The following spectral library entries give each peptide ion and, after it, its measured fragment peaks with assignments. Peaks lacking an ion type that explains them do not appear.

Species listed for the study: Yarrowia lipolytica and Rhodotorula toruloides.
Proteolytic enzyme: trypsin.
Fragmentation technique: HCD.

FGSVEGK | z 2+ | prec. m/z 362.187
120.080,1.000 "immonium F"
129.101,0.062 "y1-H2O"
130.085,0.019 "y1-NH3"
147.112,0.031 "y1"
177.101,0.084 "a2"
186.123,0.032 "y2-H2O"
187.107,0.029 "y2-NH3"
204.133,0.217 "y2"
205.096,0.083 "b2"
226.118,0.056 "internal-GSV-H2O"
229.118,0.016 "internal-VE"
244.128,0.011 "internal-GSV"
274.118,0.012 "b3-H2O"
292.128,0.020 "b3"
315.165,0.132 "y3-H2O"
333.176,0.123 "y3"
353.182,0.015 "precursor-H2O 2+"
373.173,0.021 "internal-GSVE"
432.244,0.054 "y4"
519.276,0.139 "y5"
558.287,0.081 "y6-H2O"
576.298,0.438 "y6"
Confidence in the match: 99%